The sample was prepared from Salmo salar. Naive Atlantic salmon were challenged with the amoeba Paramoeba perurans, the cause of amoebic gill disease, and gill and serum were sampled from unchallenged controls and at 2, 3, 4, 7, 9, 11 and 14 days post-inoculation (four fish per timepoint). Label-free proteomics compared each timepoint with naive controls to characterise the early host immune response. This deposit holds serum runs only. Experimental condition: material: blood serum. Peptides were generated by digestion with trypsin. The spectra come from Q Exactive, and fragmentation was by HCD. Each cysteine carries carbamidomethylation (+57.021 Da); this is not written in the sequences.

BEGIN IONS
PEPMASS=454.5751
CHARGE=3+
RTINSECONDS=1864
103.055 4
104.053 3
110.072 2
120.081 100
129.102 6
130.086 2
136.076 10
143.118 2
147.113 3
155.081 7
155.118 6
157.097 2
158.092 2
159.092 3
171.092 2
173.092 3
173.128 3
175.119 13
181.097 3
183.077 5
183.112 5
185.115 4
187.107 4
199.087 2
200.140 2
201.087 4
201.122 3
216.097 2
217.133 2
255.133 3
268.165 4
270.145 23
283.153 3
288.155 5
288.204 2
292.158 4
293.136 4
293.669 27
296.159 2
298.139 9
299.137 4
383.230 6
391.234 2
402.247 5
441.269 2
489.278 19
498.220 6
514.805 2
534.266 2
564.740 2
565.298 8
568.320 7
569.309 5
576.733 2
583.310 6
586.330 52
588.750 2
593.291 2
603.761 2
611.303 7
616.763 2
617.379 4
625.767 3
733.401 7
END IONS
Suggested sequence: EAIDTVFPSNIR
Confidence: almost certain
Calculated monoisotopic mass: 1360.6987 Da
Share of listed intensity explained: 60%
Bond coverage: 7 of 11
Fragment ions: imm. F at 120.081, y1-17 at 158.092, a2 at 173.092, int(TV-28) at 173.128, y1 at 175.119, b2-18 at 183.077, int(TV-18) at 183.112, b2 at 201.087, int(TV) at 201.122, y2 at 288.204, y5(2+) at 293.669, b3-18 at 296.159, int(PSN) at 299.137, y3 at 402.247, y4 at 489.278, y5-18 at 568.320, y5-17 at 569.309, y5 at 586.330, b6-18 at 611.303, y6 at 733.401